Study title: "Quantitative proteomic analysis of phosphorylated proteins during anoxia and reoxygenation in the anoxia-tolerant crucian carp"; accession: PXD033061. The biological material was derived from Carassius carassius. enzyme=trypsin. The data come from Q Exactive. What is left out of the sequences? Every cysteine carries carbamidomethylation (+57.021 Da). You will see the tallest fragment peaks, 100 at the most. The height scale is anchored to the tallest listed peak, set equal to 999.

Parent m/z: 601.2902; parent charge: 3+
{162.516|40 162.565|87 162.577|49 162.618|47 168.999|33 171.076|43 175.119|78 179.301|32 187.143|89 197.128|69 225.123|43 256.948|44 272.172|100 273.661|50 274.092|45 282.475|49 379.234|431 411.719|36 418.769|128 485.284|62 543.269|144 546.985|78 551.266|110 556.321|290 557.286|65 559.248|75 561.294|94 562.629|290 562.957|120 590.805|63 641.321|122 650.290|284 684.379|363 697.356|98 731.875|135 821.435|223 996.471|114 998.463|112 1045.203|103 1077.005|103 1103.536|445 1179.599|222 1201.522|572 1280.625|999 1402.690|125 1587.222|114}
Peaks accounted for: 175.119 y1, 197.128 internal VP, 225.123 b2-NH3, 272.172 y2, 485.284 y4, 556.321 y5, 650.290 b11-H2O(2+), 684.379 y6, 697.356 y12(2+), 731.875 y13-H3PO4(2+), 821.435 y7, 1179.599 y10, 1280.625 y11
Proposed sequence: QLS[+79.9663]LTETQHQANVPR
Confidence in the match: 95%
Modified residues: phosphorylation on S3 | Elemental formula: C72H121N24O28P | Monoisotopic mass: 1800.8520 Da | Precursor mass error: -1.8 ppm | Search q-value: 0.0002 | Observed mass: 1800.849 Da | Residues whose order the peaks leave open: Q1-S3, E6-Q8, N12-V13